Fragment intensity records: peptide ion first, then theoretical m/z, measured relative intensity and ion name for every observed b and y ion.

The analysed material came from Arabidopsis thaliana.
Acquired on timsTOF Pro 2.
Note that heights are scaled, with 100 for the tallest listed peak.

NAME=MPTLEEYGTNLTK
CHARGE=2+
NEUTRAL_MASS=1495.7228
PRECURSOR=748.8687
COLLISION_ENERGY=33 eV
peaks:
{330.148, 88} b3, {443.232, 55} b4, {572.275, 100} b5, {701.317, 50} b6, {796.420, 76} y7, {864.381, 32} b7, {925.463, 41} y8, {1054.505, 75} y9, {1167.589, 65} y10, {1268.637, 80} y11
{1365.690, 35} y12
END

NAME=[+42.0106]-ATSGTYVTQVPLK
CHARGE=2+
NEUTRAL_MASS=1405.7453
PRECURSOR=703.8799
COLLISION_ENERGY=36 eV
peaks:
{357.250, 100} y3, {685.424, 57} y6, {784.493, 54} y7, {823.383, 80} b8, {947.556, 24} y8, {1048.604, 39} y9
END

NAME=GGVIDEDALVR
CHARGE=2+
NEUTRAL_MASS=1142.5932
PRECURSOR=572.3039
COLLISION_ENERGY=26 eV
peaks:
{387.271, 65} y3, {458.309, 100} y4, {571.272, 90} b6, {573.336, 63} y5, {702.378, 26} y6, {817.405, 56} y7, {930.489, 38} y8
END